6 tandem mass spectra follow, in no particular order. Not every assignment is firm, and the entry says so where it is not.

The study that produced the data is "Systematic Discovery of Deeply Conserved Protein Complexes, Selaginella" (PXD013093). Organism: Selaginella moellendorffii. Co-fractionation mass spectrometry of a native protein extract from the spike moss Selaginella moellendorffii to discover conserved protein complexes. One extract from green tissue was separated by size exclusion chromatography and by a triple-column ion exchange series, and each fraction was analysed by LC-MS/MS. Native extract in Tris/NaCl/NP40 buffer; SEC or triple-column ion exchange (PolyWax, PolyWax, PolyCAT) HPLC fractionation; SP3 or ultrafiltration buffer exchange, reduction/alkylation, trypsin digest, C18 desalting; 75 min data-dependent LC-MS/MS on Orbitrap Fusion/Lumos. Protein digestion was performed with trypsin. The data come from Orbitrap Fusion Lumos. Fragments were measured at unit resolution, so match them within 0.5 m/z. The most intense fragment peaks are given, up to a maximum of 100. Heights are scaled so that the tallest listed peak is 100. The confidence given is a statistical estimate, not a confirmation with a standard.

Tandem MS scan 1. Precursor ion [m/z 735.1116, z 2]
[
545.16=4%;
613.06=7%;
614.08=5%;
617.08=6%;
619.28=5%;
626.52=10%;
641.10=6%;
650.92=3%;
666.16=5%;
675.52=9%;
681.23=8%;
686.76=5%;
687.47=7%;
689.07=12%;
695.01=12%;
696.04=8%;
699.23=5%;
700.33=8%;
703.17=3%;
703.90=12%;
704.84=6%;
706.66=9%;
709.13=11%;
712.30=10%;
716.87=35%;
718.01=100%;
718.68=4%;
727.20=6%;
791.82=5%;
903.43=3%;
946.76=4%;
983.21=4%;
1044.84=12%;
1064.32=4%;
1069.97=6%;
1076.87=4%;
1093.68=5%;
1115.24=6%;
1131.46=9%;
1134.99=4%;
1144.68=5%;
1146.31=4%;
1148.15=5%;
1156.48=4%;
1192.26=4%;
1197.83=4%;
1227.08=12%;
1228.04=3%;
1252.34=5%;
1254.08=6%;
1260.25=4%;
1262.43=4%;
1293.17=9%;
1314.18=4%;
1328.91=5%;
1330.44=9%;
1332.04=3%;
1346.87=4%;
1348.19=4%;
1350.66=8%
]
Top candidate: none found

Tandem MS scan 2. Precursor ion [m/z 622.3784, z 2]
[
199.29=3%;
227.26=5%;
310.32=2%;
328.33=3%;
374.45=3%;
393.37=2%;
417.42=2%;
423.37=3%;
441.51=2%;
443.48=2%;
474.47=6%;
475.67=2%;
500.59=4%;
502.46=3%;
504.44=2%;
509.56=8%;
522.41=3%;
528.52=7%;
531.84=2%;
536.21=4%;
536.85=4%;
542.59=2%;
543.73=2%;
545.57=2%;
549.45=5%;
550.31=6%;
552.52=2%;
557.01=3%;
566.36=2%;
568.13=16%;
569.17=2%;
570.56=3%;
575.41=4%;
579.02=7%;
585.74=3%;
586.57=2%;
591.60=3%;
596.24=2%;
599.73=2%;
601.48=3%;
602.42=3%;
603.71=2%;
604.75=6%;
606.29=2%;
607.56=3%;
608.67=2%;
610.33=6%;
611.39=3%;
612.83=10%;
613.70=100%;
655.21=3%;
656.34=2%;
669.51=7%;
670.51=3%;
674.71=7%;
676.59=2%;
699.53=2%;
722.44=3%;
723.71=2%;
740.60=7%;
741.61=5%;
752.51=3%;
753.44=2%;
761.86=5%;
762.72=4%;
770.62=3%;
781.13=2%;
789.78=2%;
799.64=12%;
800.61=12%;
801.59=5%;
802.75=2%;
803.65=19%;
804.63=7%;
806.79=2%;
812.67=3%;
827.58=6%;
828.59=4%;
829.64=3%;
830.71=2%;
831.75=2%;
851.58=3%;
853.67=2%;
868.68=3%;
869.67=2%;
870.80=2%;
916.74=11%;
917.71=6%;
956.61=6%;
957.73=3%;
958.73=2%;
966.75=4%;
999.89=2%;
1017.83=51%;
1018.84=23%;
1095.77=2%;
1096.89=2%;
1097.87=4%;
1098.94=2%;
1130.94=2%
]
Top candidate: ILTIEEATILK (probable)
PTMs: none | Calculated mass: 1242.7435 Da | Order taken from the database: T8-L10
Peak labels: y4 (474.47), y5 +A (545.57), y7 +EE (803.65), y8 +I (916.74), y9 +T (1017.83), y9^2 (509.56), y10 +L (1130.94), b2 +IL (227.26), b3 +T (328.33), b4 +I (441.51), b5 +E (570.56), b6 +E (699.53), b7 +A (770.62), b10 +TIL (1097.87), y5-NH3 (528.52), b3-H2O (310.32), b5-H2O (552.52), b8-H2O (853.67), b9-H2O (966.75), a2 (199.29), precursor-H2O^2 (613.70), y4 13C (475.67), y7 13C (804.63), y8 13C (917.71), y9 13C (1018.84), b10 13C (1098.94)

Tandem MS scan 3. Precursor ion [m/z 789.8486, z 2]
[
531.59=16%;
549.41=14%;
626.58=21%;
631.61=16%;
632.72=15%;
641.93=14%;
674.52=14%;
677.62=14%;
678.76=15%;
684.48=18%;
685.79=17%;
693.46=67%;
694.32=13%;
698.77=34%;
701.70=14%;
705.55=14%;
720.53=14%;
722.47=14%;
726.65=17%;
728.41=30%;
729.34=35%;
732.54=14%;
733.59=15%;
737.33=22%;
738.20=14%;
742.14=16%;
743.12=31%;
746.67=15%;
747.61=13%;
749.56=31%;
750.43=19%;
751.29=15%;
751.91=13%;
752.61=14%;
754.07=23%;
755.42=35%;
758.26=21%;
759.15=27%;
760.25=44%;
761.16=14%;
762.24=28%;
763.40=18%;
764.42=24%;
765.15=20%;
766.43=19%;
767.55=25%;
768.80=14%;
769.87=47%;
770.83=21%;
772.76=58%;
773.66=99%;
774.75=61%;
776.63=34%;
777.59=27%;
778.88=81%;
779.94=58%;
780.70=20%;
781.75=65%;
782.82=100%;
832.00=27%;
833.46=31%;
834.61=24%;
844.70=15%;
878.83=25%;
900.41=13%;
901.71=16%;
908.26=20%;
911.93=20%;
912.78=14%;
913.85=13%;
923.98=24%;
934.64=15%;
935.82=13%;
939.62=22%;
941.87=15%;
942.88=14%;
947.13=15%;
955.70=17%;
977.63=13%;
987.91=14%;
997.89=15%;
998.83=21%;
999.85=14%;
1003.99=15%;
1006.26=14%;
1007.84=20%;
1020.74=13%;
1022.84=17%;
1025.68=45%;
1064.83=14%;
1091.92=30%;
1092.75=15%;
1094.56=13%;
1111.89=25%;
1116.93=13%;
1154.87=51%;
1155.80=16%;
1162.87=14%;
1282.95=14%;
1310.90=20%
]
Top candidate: not identified

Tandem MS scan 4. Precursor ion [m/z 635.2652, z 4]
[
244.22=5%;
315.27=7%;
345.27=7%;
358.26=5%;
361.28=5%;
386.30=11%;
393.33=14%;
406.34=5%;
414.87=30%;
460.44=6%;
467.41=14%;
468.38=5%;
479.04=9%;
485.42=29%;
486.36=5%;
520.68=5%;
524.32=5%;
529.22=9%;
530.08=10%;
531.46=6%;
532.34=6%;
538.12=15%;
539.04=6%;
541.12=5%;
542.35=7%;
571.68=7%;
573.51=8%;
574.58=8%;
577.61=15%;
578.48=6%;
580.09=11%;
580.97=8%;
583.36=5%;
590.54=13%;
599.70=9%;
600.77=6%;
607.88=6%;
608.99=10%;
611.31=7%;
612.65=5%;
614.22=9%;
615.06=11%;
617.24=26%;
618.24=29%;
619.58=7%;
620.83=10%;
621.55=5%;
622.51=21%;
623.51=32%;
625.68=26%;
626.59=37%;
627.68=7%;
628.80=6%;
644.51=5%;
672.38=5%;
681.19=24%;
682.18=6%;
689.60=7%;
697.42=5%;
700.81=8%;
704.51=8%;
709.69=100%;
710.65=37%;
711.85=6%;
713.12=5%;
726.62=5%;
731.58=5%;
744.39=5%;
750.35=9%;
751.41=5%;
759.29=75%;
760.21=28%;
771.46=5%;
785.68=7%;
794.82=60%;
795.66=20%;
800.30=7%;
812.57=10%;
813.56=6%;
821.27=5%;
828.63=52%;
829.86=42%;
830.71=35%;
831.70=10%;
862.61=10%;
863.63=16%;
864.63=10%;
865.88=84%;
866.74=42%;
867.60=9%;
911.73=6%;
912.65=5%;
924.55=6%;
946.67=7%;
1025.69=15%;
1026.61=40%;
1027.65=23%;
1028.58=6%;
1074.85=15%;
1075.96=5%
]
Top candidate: no confident match

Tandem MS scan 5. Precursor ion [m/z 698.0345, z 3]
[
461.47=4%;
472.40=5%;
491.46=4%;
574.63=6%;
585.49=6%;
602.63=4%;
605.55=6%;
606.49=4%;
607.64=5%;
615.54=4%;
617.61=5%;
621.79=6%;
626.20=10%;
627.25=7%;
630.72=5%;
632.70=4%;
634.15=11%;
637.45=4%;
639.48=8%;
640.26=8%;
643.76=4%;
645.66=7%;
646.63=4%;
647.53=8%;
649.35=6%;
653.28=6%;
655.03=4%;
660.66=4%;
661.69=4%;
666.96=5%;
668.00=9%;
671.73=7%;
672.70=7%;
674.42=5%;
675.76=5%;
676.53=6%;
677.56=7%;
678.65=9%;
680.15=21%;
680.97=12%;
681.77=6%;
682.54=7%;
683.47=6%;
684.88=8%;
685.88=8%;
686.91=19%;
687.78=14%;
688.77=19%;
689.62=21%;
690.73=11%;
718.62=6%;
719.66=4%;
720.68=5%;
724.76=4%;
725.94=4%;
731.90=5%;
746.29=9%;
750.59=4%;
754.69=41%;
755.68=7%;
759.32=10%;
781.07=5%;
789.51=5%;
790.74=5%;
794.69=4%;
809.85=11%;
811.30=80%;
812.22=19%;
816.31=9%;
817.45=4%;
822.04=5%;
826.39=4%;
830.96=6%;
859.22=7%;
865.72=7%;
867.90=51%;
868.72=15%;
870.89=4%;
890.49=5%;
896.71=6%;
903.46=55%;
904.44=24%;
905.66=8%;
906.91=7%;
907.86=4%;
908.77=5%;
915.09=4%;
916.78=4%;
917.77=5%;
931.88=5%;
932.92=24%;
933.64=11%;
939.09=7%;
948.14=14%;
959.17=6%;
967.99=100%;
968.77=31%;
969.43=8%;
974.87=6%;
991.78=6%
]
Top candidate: no confident match

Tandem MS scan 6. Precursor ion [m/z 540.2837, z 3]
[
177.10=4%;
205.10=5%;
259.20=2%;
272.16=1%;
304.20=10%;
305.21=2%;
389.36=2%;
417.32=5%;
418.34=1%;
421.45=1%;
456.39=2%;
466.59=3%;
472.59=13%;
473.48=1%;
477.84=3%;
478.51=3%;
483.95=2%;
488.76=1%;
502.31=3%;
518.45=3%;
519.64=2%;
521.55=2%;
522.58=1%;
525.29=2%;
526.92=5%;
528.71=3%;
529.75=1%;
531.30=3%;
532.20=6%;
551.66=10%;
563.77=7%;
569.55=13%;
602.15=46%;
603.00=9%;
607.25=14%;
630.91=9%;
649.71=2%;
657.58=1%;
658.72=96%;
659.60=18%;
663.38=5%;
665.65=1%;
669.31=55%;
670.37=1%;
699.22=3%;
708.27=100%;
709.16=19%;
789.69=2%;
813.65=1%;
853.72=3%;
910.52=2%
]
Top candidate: GFVITFINTEANHR (probable)
PTMs: none | Calculated mass: 1617.8263 Da | Species: Selaginella moellendorffii | Order taken from the database: G1-F2, I7-R14
Peak labels: y8^2 (477.84), y9^2 +F (551.66), y10^2 +T (602.15), y11^2 +I (658.72), y12^2 +V (708.27), y12^3 (472.59), b2 +GF (205.10), b3 +V (304.20), b4 +I (417.32), b5 +T (518.45), a2 (177.10), b4 13C (418.34)